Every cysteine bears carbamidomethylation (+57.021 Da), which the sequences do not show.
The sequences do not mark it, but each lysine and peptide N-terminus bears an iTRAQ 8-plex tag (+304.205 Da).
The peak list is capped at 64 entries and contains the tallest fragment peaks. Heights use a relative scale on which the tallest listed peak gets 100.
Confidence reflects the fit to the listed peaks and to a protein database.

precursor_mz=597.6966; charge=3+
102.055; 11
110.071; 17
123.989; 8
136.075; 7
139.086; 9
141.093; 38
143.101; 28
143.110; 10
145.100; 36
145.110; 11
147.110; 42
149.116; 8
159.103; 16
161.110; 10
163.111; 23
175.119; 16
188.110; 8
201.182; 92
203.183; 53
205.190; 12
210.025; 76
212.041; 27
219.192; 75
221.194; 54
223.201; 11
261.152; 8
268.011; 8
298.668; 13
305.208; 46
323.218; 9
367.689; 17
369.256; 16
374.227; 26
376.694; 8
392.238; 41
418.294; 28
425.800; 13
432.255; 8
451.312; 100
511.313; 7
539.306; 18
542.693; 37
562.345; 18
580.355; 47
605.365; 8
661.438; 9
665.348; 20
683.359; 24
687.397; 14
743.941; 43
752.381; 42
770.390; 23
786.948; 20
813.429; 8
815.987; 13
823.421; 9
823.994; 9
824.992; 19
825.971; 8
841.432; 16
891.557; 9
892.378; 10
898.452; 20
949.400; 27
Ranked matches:
* IKEETMK: 35%
* ITKEEMK: 25%
Measured neutral mass: 1790.068 Da
Assigned peaks, assuming the first: 451.312 (y1), 687.397 (y6^2+), 418.294 (b1), 425.800 (b2^2+), 605.365 (b5^2+), 102.055 (imm. E)

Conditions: The sample was taken from Penaeus vannamei. Recorded for this sample: material: hepatopancreas; treatment: white spot syndrome virus infection; time: 12 h post infection. Proteins were proteolysed with trypsin. Acquisition instrument: Q Exactive HF.